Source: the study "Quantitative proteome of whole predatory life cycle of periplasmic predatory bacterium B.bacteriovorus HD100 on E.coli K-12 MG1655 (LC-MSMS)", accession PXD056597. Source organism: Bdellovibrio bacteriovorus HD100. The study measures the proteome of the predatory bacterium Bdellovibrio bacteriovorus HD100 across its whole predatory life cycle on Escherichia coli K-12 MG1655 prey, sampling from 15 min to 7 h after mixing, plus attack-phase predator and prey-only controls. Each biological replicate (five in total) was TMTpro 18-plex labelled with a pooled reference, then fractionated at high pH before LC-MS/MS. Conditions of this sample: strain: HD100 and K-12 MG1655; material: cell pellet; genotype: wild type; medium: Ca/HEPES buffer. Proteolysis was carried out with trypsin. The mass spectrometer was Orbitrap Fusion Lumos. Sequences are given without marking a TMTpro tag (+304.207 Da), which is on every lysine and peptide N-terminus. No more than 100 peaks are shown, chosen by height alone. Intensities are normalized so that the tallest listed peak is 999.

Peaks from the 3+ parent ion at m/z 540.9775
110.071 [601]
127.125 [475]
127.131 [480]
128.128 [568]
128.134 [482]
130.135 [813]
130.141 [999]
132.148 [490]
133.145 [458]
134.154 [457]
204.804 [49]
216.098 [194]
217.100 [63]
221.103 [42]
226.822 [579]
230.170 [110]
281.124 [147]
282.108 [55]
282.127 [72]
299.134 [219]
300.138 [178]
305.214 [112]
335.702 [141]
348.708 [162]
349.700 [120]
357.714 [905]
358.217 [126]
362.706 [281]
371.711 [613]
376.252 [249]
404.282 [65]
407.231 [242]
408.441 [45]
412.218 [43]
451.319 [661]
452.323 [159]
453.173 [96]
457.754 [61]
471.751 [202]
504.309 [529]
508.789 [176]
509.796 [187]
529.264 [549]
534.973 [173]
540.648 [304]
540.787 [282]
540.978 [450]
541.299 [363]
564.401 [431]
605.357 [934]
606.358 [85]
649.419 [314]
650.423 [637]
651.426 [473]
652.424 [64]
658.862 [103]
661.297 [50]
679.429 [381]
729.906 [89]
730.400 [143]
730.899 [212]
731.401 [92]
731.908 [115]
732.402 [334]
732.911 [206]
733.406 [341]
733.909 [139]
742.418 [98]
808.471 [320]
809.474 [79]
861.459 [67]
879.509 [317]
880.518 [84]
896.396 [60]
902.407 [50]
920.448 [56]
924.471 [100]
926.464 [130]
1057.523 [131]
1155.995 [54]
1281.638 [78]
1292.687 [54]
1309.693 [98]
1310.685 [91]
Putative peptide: AQTHAEDLK, 99%
Formula: C58[13C]14H119N15[15N]4O22; Monoisotopic mass: 1619.9128 Da; Backbone bonds with an ion: 8 of 8; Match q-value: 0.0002; Protein: ATP synthase subunit b (atpF, Q6MGM3); Position in protein: 107-115; Residues the ladder does not order: none
What each peak is:
451.32  y(1)
564.40  y(2)
679.43  y(3)
808.47  y(4)
879.51  y(5)
508.79  y(6) 2+
376.25  b(1)
504.31  b(2)
605.36  b(3)
742.42  b(4)
371.71  b(4) 2+
407.23  b(5) 2+
471.75  b(6) 2+
1057.52  b(7)
529.26  b(7) 2+
362.71  b(4)-H2O 2+
534.97  parent-H2O 3+
540.98  parent 3+
453.17  int HAED
110.07  imm H
305.21  tag ion
127.13  tag reporter
127.13  tag reporter
128.13  tag reporter
128.13  tag reporter
130.14  tag reporter
130.14  tag reporter
132.15  tag reporter
133.15  tag reporter
134.15  tag reporter
452.32  y(1) isotope
606.36  b(3) isotope
809.47  y(4) isotope
880.52  y(5) isotope